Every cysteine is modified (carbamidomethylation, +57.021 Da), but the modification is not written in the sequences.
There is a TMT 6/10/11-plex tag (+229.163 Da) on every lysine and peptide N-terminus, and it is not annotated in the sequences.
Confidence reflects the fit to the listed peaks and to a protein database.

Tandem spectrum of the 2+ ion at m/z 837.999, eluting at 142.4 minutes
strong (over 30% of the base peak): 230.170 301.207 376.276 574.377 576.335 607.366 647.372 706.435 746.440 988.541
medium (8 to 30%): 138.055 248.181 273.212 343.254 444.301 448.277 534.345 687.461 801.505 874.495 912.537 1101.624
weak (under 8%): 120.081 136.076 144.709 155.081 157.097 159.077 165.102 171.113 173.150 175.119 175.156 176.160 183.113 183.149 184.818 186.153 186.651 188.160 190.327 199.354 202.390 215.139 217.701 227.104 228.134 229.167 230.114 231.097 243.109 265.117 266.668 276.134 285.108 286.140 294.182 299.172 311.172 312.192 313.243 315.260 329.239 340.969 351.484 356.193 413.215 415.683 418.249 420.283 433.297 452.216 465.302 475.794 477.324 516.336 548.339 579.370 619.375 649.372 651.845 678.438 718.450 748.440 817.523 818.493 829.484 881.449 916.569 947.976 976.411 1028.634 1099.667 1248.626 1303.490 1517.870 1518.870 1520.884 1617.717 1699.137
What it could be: {"AFQAVQNLPTK": "99%"}
Mods: only the fixed ones
Chemical formula: C71[13C]8H129N17[15N]2O20
Matched intensity: 64%
Species: Homo sapiens
Precursor neutral mass: 1673.983 Da
Order taken from the database: none
Annotation: 230.170 cleaved tag; 574.377 y3; 576.335 b3; 647.372 b4; 376.276 y1; 988.541 b7; 746.440 b5; 301.207 b1; 448.277 b2; 874.495 b6; 1101.624 b8; 687.461 y4; 273.212 a1; 801.505 y5; 912.537 y6-17; 477.324 y2; 619.375 a4; 1028.634 y7; 548.339 a3; 420.283 a2; 1099.667 y8; 120.081 imm. F; 718.450 a5; 829.484 p-17^2; 243.109 internal-QN; 312.192 internal-LPT; 413.215 internal-AVQN; 356.193 internal-QNL; 294.182 internal-LPT-18; 276.134 internal-FQ; 171.113 internal-AV; 299.172 internal-QAV; 228.134 internal-VQ

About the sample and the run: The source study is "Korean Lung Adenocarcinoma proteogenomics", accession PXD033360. Source organism: Homo sapiens. The sample: material: lung tissue; clinical group: never-smoker lung adenocarcinoma without EGFR or ALK alteration; extract: tryptic peptides, high-pH reversed-phase fraction, global proteome; fraction: 19. Proteins were subjected to digestion with trypsin. Fragment spectra were generated by HCD and measured on Q Exactive.